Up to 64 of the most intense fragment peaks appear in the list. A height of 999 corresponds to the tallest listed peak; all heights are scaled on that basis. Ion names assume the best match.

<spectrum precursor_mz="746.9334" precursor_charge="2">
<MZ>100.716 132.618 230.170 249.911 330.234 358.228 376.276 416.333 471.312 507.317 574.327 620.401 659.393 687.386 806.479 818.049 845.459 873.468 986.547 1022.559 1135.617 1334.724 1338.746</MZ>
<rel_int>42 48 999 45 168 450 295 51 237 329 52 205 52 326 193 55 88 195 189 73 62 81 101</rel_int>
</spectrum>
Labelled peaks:
y1 +K(+229.16)	376.276
y2 +M	507.317
y3 +L	620.401
y4 +W	806.479
y6 +SE	1022.559
b1 +(+229.16)-Q	358.228
b2 +L	471.312
b4 +SE	687.386
b5 +W	873.468
b6 +L	986.547
a1	330.234
a4	659.393
whole tag	230.170
Best candidate: (+229.16)-QLSEWLMK(+229.16) (99%)
Modified residues: a TMT 6/10/11-plex tag on the N-terminus and a TMT 6/10/11-plex tag on K8
Calculated mass: 1491.8525 Da
Error: -0.2 ppm
Species: Homo sapiens

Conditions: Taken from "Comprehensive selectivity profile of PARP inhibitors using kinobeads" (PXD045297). The sample analysed here came from Homo sapiens. Sample conditions: material: lysate mix of HEK293, K-562, HepG2 cells and placenta; method: kinobeads pull-down, TMT labelled. The sample was digested using trypsin.